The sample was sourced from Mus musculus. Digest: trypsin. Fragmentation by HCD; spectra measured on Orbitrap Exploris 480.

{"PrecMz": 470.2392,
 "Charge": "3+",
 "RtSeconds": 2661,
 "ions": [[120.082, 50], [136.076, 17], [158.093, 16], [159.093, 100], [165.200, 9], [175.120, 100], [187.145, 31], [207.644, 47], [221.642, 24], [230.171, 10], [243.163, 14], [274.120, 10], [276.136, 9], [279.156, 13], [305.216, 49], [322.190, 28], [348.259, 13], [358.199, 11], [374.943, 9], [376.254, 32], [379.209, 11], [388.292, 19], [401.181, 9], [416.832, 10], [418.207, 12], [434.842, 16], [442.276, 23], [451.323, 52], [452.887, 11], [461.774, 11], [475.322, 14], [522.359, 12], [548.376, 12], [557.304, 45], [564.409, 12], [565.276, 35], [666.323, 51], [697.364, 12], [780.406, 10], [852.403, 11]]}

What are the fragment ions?
175.120 is y1, 418.207 is y3, 565.276 is y4, 666.323 is y5, 852.403 is y6, 442.276 is b1, 221.642 is b1++, 557.304 is b2, 279.156 is b2++, 158.093 is y1-NH3, 401.181 is y3-NH3, 276.136 is internal-FQ, 120.082 is immonium F, 159.093 is immonium W, 305.216 is tag ion

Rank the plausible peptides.
(+304.21)-HDWTFQDR
Certainty: 99%

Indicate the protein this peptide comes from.
Rap guanine nucleotide exchange factor 3 (Rapgef3, Q8VCC8), residues 170 to 177.